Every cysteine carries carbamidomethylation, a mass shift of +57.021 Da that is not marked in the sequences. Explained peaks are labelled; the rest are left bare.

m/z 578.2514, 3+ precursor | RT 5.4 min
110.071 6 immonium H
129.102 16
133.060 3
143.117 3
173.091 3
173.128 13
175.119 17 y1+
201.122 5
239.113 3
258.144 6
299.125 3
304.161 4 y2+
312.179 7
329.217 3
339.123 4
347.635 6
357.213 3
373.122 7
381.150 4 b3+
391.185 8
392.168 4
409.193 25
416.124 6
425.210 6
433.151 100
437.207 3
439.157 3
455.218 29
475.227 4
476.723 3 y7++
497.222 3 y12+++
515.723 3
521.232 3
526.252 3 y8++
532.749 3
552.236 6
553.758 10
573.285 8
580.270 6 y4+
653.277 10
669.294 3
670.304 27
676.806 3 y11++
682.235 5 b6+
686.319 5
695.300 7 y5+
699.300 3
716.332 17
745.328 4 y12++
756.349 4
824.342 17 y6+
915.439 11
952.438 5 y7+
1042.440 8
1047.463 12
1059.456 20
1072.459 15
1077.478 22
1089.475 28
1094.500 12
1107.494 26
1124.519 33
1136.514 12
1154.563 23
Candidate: DQHADDVKEDFEER
Estimated probability: 90%
Calculated mass: 1731.7336 Da
Share of listed intensity explained: 13%
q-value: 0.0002
Precursor neutral mass: 1731.732 Da
Order not shown by the fragments: D1-Q2, A4-D6, F11-E12

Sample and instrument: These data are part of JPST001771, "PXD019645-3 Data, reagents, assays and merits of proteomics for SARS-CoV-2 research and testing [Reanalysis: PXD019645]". Digestion: trypsin. Recorded on Orbitrap Fusion Lumos.